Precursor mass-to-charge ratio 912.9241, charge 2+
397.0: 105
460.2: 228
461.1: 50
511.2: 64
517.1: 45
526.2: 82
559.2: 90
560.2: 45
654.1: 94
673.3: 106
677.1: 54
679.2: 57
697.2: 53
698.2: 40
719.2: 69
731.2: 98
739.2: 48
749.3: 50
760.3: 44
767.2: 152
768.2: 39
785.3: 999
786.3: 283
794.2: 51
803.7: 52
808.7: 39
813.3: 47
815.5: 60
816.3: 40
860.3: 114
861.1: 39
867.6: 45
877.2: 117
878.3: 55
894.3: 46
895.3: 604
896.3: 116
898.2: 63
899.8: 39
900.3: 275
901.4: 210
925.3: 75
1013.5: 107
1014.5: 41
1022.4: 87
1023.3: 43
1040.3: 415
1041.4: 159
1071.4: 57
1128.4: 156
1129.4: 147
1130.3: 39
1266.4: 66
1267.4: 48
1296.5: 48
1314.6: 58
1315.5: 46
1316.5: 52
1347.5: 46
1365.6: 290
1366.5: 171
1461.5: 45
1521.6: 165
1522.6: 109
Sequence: FSEFWDLDPEVRPTS (almost certain, 99%)
Elemental formula: C84H117N19O27
Mass error: -1.6 ppm
Share of listed intensity explained: 61%
Backbone bonds with an ion: 10 of 14
Protein: Apolipoprotein C-III (APOC3, P02656)
Protein positions: 81-95
Species: Homo sapiens
Precursor neutral mass: 1823.834 Da
Stretches of unproven order: F1-E3, P9-E10, P13-T14
Peaks accounted for: 460.2 (y4), 559.2 (y5), 785.3 (y7), 900.3 (y8), 1013.5 (y9), 1128.4 (y10), 1314.6 (y11), 731.2 (y12^2), 511.2 (b4), 697.2 (b5), 925.3 (b7), 1040.3 (b8), 1266.4 (b10), 1365.6 (b11), 1521.6 (b12), 860.3 (b14^2), 1296.5 (y11-H2O), 679.2 (b5-H2O), 794.2 (b6-H2O), 1022.4 (b8-H2O), 1347.5 (b11-H2O), 461.1 (y4 isotope), 560.2 (y5 isotope), 786.3 (y7 isotope), 1014.5 (y9 isotope), 1023.3 (b8-H2O isotope), 1041.4 (b8 isotope), 1267.4 (b10 isotope), 1315.5 (y11 isotope), 1366.5 (b11 isotope), 1522.6 (b12 isotope)

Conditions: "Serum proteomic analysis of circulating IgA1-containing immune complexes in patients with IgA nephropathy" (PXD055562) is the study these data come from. Derived from Homo sapiens. Proteins were subjected to digestion with trypsin. Note that the instrument was LTQ Orbitrap Velos. Fragment tolerance: 0.5 m/z.